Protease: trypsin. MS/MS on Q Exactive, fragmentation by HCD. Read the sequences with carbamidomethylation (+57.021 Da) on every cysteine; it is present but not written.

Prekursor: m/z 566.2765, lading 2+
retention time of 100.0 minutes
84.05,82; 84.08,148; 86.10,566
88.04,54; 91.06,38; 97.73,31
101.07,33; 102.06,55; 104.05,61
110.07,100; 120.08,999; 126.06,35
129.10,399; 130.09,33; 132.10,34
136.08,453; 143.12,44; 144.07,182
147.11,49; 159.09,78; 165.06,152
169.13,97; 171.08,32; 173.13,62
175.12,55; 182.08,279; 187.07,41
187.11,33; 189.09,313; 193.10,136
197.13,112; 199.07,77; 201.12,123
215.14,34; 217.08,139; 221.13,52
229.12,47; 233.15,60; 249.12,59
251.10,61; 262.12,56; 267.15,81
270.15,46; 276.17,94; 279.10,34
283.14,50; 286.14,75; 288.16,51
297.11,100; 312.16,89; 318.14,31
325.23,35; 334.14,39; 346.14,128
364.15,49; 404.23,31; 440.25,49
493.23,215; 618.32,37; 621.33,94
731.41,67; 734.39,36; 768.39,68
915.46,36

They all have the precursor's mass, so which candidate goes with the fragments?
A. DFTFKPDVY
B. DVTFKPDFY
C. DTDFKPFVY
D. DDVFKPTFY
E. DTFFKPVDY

The peptide is DTFFKPVDY (E).

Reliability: 0.99
Assignments:
84.08,imm K-NH3
88.04,a1
120.08,imm F
136.08,imm Y
169.13,int. PV-CO
182.08,y1
189.09,a2
197.13,int. PV
199.07,b2-H2O
217.08,b2
221.13,int. TF-CO
249.12,int. TF
276.17,int. FK
279.10,y2-H2O
297.11,y2
312.16,int. PVD
325.23,int. KPV
346.14,b3-H2O
364.15,b3
440.25,int. KPVD
493.23,y4
621.33,y5
768.39,y6
915.46,y7